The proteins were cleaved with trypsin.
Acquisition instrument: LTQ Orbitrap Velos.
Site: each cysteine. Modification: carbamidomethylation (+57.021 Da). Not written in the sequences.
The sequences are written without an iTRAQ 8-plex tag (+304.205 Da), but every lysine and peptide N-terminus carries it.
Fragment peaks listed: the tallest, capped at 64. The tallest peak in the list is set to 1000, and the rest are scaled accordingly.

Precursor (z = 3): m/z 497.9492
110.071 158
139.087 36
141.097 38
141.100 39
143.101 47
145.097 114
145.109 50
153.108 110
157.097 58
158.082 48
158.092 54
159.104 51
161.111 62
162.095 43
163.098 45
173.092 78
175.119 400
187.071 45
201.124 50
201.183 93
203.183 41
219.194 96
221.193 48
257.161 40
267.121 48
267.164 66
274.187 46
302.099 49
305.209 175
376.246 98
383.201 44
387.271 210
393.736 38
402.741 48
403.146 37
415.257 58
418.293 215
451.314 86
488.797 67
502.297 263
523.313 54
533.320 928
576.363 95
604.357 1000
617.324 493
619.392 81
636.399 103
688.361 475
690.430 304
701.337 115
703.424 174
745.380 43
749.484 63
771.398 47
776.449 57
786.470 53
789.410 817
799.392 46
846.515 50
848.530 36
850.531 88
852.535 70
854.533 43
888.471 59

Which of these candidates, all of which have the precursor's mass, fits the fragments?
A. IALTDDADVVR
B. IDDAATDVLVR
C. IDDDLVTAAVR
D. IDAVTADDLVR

Result: D, IDAVTADDLVR.

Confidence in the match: very high, 99%
Annotation:
  145.097 TA-CO internal
  158.092 y1-NH3
  173.092 TA internal
  175.119 y1
  187.071 DA internal
  201.124 VT internal
  257.161 y2-NH3
  274.187 y2
  302.099 ADD internal
  387.271 y3
  403.146 TADD internal
  418.293 b1
  502.297 y4
  533.320 b2
  576.363 a3
  604.357 b3
  617.324 y5
  688.361 y6
  703.424 b4
  771.398 y7-H2O
  786.470 b5-H2O
  789.410 y7
  888.471 y8